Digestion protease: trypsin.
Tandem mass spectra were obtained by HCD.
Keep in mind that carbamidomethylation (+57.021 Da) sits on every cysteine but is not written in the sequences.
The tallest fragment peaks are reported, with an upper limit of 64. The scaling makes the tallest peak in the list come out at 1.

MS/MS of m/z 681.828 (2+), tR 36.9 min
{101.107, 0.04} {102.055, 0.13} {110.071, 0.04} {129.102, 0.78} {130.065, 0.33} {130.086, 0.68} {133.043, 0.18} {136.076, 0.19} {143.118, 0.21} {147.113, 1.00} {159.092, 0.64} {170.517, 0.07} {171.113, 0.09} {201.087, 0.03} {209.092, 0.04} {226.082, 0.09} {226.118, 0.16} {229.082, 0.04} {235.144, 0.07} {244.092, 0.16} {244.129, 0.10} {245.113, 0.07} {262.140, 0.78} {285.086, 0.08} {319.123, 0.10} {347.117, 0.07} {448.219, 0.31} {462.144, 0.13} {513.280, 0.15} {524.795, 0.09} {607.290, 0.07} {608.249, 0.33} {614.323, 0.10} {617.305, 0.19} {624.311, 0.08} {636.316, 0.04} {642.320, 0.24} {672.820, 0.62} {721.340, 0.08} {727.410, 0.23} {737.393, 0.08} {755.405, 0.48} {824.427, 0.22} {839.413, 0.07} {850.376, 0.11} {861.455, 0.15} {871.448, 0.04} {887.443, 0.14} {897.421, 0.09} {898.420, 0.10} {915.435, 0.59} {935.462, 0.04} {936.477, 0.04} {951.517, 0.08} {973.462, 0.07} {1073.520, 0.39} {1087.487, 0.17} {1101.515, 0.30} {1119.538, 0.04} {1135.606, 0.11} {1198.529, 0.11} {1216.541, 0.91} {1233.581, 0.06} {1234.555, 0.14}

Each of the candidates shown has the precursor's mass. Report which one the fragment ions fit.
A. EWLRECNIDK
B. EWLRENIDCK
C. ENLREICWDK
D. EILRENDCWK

C

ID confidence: 99%
Fragment ions: 147.11 (y1), 1216.54 (b9), 262.14 (y2), 129.10 (y1-H2O), 130.09 (y1-NH3), 159.09 (Imm-W), 672.82 (parent-H2O(2+)), 915.44 (b7), 755.41 (b6), 1073.52 (a8), 608.25 (y4), 448.22 (y3), 1101.52 (b8), 642.32 (b5), 727.41 (a6), 617.31 (y9(2+)), 133.04 (Imm-C(cam)), 244.09 (b2), 513.28 (b4), 887.44 (a7), 102.06 (a1), 462.14 (int(CWD)), 1198.53 (b9-H2O), 850.38 (y6), 244.13 (y2-H2O), 319.12 (int(CW-CO)), 614.32 (a5), 897.42 (b7-H2O), 226.08 (b2-H2O), 737.39 (b6-H2O), 721.34 (y5), 624.31 (b5-H2O), 347.12 (int(CW)), 245.11 (y2-NH3), 101.11 (Imm-K)